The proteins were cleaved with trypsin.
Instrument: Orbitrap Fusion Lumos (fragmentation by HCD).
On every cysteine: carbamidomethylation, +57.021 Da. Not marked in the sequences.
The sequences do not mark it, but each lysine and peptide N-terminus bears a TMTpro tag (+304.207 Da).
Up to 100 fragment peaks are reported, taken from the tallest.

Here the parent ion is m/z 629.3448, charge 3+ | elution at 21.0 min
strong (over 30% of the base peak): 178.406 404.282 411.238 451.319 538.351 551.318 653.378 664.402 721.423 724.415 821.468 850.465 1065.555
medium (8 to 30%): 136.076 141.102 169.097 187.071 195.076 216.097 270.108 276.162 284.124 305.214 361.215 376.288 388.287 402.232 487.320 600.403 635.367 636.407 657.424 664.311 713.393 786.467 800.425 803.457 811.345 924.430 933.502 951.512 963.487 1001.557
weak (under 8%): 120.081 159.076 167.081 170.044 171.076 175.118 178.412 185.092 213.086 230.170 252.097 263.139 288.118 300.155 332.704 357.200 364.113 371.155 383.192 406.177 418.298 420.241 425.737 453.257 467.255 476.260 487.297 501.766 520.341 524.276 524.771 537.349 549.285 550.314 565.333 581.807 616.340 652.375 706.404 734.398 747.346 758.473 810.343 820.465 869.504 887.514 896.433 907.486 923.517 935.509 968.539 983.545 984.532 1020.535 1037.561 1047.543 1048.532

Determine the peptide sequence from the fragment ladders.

The neutral mass is 1885.013 Da for the 3+ precursor at m/z 629.3448.

Beginning at water plus a proton (19.018), read the y ions from the C-terminus:
y1 451.319: +432.301 = K(+304.21)
y2 538.351: +87.032 = S
y3 653.378: +115.027 = D
y4 724.415: +71.037 = A
y5 821.468: +97.053 = P
y6 935.509: +114.041 = N
Gap from the last y ion to MH+: 950.51 = residues not identified by this step

b ions, from the N-terminus, starting at a proton (1.007):
b1 404.282: +403.275 = V with the terminal +304.21
b2 551.318: +147.036 = M(+15.99)
b3 664.402: +113.084 = L/I
b4 721.423: +57.021 = G
b5 850.465: +129.042 = E
b6 951.512: +101.047 = T
b7 1065.555: +114.043 = N

The peptide VM(ox)LGETNPADSK is the match, with a theoretical mass of 1885.011 Da. Telling L from I takes more than these masses.

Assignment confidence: 0.99
Peak assignments: 451.319 = y1 +K, 538.351 = y2 +S, 653.378 = y3 +D, 724.415 = y4 +A, 821.468 = y5 +P, 411.238 = y5(2+), 935.509 = y6 +N, 404.282 = b1 +V, 551.318 = b2 +M(ox), 664.402 = b3 +L, 721.423 = b4 +G, 850.465 = b5 +E, 951.512 = b6 +T, 1065.555 = b7 +N, 520.341 = y2-H2O, 635.367 = y3-H2O, 706.404 = y4-H2O, 803.457 = y5-H2O, 402.232 = y5-H2O(2+), 487.320 = b2-CH4SO, 600.403 = b3-CH4SO, 657.424 = b4-CH4SO, 786.467 = b5-CH4SO, 887.514 = b6-CH4SO, 933.502 = b6-H2O, 1001.557 = b7-CH4SO, 1047.543 = b7-H2O, 1048.532 = b7-NH3, 376.288 = a1, 636.407 = a3, 923.517 = a6, 1037.561 = a7, 141.102 = internal PA-CO, 159.076 = internal GE-CO, 169.097 = internal PA, 187.071 = internal GE, 216.097 = internal TN, 270.108 = internal GET-H2O, 284.124 = internal PAD, 288.118 = internal GET, 300.155 = internal LGE, 371.155 = internal PADS, 305.214 = cleaved tag